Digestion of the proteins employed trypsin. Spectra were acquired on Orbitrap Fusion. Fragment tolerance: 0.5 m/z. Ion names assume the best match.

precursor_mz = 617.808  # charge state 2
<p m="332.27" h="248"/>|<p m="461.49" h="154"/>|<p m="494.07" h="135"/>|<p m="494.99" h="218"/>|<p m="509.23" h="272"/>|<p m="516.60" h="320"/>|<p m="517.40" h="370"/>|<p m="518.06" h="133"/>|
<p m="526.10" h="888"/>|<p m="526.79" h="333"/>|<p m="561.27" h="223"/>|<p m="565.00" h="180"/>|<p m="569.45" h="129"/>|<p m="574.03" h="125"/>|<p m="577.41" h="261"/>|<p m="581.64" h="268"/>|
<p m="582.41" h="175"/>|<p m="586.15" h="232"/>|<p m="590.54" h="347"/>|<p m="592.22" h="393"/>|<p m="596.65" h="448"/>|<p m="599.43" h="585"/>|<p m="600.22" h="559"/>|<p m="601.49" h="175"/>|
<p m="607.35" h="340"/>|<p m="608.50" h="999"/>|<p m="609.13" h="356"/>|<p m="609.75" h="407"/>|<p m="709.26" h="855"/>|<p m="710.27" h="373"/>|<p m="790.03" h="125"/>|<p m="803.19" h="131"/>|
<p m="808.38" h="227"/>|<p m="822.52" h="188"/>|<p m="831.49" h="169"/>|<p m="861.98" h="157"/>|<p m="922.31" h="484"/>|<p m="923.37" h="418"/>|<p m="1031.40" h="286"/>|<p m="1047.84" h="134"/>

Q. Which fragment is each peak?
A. 332.27 is y(3) +QGK, 709.26 is y(6) +TM(+15.99)E, 808.38 is y(7) +V, 922.31 is y(8) +N, 561.27 is y(10)++ +AQ, 1031.40 is b(9), 509.23 is b(5)-NH3, 526.10 is b(5) or y(9)++, 609.13 is p-H2O++, 710.27 is y(6) isotope

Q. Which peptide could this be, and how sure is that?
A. LAQNVTM(+15.99)EQGK - 0.99